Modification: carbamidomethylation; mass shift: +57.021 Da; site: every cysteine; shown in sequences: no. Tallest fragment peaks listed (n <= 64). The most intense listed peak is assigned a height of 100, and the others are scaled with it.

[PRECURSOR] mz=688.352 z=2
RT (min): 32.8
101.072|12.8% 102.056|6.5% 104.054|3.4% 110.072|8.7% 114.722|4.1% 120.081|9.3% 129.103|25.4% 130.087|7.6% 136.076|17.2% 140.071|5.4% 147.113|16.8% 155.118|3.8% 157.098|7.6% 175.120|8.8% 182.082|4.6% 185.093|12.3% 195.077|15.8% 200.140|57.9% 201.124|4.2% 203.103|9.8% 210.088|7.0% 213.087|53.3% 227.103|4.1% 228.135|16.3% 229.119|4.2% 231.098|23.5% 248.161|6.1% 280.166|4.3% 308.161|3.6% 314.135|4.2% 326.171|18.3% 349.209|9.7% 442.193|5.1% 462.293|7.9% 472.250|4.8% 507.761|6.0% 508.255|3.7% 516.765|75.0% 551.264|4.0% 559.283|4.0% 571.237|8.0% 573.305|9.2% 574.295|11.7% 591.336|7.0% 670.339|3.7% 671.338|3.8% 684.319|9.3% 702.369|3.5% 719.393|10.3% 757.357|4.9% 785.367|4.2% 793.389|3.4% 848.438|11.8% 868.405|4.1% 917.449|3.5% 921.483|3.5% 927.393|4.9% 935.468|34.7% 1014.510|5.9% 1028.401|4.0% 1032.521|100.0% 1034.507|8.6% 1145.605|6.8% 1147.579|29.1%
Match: ETLPSEQELTTK (prob. 99%)
PTMs: none
Calculated monoisotopic mass: 1374.6878 Da
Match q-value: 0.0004
From protein: Proteasome subunit alpha type (LOC116300557, A0A6P8ICJ1)
Neutral mass: 1374.689 Da
Order not fixed by the main ion series: E1-T2
Peaks accounted for: 101.072 -> Q immonium; 102.056 -> a1; 129.103 -> y1-H2O; 130.087 -> y1-NH3; 147.113 -> y1; 157.098 -> int PS-CO; 185.093 -> int PS; 203.103 -> a2; 213.087 -> b2-H2O; 231.098 -> b2; 248.161 -> y2; 314.135 -> int PSE; 326.171 -> b3-H2O; 349.209 -> y3; 442.193 -> int PSEQ; 462.293 -> y4; 507.761 -> y9-H2O 2+; 508.255 -> y9-NH3 2+; 516.765 -> y9 2+; 571.237 -> int PSEQE; 573.305 -> y10 2+; 591.336 -> y5; 684.319 -> int PSEQEL; 702.369 -> y6-NH3; 719.393 -> y6; 785.367 -> b7; 848.438 -> y7; 935.468 -> y8; 1014.510 -> y9-H2O; 1032.521 -> y9; 1145.605 -> y10

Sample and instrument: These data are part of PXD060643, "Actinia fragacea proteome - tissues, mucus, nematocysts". This one is from Actinia fragacea. The sample: extract: SDT buffer protein extract, trypsin digest. The sample was digested using trypsin. Setup: Q Exactive HF, HCD.